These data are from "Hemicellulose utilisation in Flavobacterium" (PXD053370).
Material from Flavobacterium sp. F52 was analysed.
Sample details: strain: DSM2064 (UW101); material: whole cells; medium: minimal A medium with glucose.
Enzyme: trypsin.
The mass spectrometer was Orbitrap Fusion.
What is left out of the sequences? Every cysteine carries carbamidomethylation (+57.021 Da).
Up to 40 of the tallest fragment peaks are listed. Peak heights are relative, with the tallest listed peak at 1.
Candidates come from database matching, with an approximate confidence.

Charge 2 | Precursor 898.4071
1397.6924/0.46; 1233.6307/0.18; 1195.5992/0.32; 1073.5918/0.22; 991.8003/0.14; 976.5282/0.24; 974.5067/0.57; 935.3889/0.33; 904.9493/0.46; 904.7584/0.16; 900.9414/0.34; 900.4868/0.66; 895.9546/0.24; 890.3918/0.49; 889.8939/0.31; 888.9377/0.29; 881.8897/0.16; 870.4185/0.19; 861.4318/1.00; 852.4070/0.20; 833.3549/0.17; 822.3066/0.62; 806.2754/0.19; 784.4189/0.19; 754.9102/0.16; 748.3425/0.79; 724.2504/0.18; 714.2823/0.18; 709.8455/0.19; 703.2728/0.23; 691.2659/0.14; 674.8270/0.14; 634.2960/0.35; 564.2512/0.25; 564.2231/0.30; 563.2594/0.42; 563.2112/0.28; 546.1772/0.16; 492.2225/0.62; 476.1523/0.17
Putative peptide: FDDNACVLLNAAGEMR (very high)
Molecular formula: C74H118N22O26S2
Calculated monoisotopic mass: 1794.8029 Da
Precursor error: -1.8 ppm
Intensity explained: 48%
Bond coverage: 8 of 15
Neutral mass: 1794.800 Da
Peak assignments:
1397.6924/0.46 (n/a); 1233.6307/0.18 (n/a); 1195.5992/0.32 (n/a); 1073.5918/0.22 (n/a); 991.8003/0.14 (n/a); 976.5282/0.24 (n/a); 974.5067/0.57 (y9); 935.3889/0.33 (b8); 904.9493/0.46 (n/a); 904.7584/0.16 (n/a); 900.9414/0.34 (n/a); 900.4868/0.66 (n/a); 895.9546/0.24 (n/a); 890.3918/0.49 (precursor-NH3++ 13C); 889.8939/0.31 (precursor-NH3++); 888.9377/0.29 (n/a); 881.8897/0.16 (n/a); 870.4185/0.19 (n/a); 861.4318/1.00 (y8); 852.4070/0.20 (n/a); 833.3549/0.17 (n/a); 822.3066/0.62 (b7); 806.2754/0.19 (n/a); 784.4189/0.19 (n/a); 754.9102/0.16 (n/a); 748.3425/0.79 (y7); 724.2504/0.18 (n/a); 714.2823/0.18 (n/a); 709.8455/0.19 (y13++); 703.2728/0.23 (n/a); 691.2659/0.14 (n/a); 674.8270/0.14 (n/a); 634.2960/0.35 (y6); 564.2512/0.25 (n/a); 564.2231/0.30 (n/a); 563.2594/0.42 (y5); 563.2112/0.28 (b5); 546.1772/0.16 (b5-NH3); 492.2225/0.62 (y4); 476.1523/0.17 (n/a)